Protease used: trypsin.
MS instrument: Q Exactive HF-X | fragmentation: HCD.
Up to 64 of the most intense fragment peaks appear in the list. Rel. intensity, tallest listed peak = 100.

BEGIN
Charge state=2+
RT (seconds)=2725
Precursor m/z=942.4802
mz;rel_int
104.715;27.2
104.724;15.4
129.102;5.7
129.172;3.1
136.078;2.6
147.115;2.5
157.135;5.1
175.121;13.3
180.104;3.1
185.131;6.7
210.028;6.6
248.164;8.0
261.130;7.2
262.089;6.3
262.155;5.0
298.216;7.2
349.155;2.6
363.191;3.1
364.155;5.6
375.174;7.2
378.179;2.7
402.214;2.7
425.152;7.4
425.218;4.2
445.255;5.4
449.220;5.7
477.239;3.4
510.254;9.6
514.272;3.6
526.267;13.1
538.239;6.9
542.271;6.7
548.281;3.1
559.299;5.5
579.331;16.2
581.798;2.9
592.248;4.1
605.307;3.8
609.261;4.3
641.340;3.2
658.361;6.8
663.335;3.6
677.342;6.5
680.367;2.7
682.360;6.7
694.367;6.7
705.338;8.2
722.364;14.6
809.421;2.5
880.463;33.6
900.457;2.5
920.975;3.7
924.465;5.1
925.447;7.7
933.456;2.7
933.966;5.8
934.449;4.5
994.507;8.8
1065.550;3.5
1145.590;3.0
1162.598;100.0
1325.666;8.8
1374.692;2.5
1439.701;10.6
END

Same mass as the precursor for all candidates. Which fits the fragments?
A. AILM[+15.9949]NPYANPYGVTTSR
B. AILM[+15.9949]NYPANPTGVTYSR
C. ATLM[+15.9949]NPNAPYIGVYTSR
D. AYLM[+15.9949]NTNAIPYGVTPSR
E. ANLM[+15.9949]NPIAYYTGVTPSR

B: AILM[+15.9949]NYPANPTGVTYSR.

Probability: 0.99
Fragment assignments: [(136.08, "Imm-Y"), (157.14, "a(2)"), (175.12, "y(1)"), (185.13, "b(2)"), (261.13, "internal-LM[+15.9949]"), (262.09, "internal-M[+15.9949]N"), (262.16, "y(2)"), (298.22, "b(3)"), (375.17, "internal-LM[+15.9949]N"), (425.15, "internal-M[+15.9949]NY"), (425.22, "y(3)"), (445.26, "b(4)"), (526.27, "y(4)"), (538.24, "internal-LM[+15.9949]NY"), (542.27, "b(5)-NH3"), (559.30, "b(5)"), (581.80, "y(11)²⁺"), (658.36, "b(6)-CH4SO"), (663.34, "y(12)²⁺"), (682.36, "y(6)"), (694.37, "a(6)"), (705.34, "b(6)-NH3"), (722.36, "b(6)"), (880.46, "y(8)"), (933.97, "prec-NH3²⁺"), (994.51, "y(9)"), (1065.55, "y(10)"), (1162.60, "y(11)"), (1325.67, "y(12)"), (1439.70, "y(13)")]